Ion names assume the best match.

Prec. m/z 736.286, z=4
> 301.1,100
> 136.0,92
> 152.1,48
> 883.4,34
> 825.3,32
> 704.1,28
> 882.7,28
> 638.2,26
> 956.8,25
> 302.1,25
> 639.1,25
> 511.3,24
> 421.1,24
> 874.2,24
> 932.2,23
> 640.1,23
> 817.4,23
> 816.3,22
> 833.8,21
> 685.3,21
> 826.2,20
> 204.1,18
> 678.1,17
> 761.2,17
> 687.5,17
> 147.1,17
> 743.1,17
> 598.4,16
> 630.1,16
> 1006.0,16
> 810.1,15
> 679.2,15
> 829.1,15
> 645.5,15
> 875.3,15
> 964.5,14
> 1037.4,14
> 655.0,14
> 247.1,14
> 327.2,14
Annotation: 301.1 (y3); 136.0 (immonium Y); 825.3 (b14-H3PO4^2); 882.7 (b15-H3PO4^2); 511.3 (y5 or b5-H3PO4); 874.2 (b14^2); 932.2 (b15^2); 816.3 (y8); 685.3 (y7); 204.1 (y2); 678.1 (b6-H3PO4); 761.2 (b13-H3PO4^2); 147.1 (y1); 598.4 (y6 or y11^2); 810.1 (b13^2); 964.5 (b16-H3PO4^2); 327.2 (b3)
Possible identities:
- GRLDS(ph)S(ph)EMDHSENEDYTMSSPLPGK 45%
- GRLDS(ph)SEMDHS(ph)ENEDYTMSSPLPGK 30%
- GRLDSS(ph)EMDHS(ph)ENEDYTMSSPLPGK 20%
The fragments leave the site open.
Taxon: Mus musculus

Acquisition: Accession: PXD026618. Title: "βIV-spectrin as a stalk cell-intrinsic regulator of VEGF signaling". Sample source (organism): Mus musculus. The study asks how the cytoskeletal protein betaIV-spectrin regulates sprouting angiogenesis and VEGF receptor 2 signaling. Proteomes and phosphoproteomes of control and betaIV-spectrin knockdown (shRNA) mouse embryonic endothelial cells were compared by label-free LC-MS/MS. Sample details: material: endothelial cells; extract: phosphopeptide enrichment, TiO2. Measurements were performed with Orbitrap Fusion Lumos as the instrument. The fragment scans are low resolution (about ±0.5 m/z).